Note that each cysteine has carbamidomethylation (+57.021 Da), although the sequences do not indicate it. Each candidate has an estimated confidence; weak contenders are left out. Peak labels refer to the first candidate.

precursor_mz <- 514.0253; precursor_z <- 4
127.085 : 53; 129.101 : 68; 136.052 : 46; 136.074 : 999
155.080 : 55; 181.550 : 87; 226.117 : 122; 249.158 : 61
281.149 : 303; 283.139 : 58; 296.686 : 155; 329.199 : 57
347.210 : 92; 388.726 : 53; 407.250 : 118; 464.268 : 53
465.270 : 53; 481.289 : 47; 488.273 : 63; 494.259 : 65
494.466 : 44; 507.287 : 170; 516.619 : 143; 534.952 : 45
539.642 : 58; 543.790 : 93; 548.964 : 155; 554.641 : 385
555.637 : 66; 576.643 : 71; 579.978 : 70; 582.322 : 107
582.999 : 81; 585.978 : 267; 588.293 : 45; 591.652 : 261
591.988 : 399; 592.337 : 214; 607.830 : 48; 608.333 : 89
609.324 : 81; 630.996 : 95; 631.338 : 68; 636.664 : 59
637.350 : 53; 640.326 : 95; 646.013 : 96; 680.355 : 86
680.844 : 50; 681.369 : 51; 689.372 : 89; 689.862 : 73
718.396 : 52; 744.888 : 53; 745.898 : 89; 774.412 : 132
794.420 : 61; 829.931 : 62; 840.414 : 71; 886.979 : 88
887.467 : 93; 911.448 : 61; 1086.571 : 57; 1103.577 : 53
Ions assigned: 127.09: b2-NH3²⁺ | 136.07: immonium Y | 155.08: int GP | 226.12: int PQ | 281.15: y2 | 283.14: int GPQ | 296.69: b5²⁺ | 347.21: b6²⁺ | 388.73: b7-H2O²⁺ | 407.25: b3 | 464.27: b4 | 494.26: int KTTY | 516.62: b13³⁺ | 543.79: b9²⁺ | 548.96: b14³⁺ | 591.65: b15³⁺ | 591.99: b15³⁺ 13C | 607.83: b10²⁺ | 646.01: b16³⁺ | 680.36: b11-H2O²⁺ | 680.84: y11²⁺ | 689.37: b11²⁺ | 745.90: b12²⁺ | 774.41: b13²⁺ | 886.98: b15²⁺ | 1086.57: b9
Top hit: RLHGKTTYEKYLGPQYV (prob. 99%)
Elemental formula: C95H145N25O26
Calculated monoisotopic mass: 2052.0793 Da
Precursor error: -3.5 ppm
From protein: Lactotransferrin (LTF, P02788)

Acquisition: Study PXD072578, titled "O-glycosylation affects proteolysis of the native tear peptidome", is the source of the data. Species: Homo sapiens. Sample conditions: material: tear fluid; extract: endogenous peptides (10 kDa filtrate). The samples were not digested with a protease. How were the spectra acquired? On Orbitrap Eclipse, using HCD.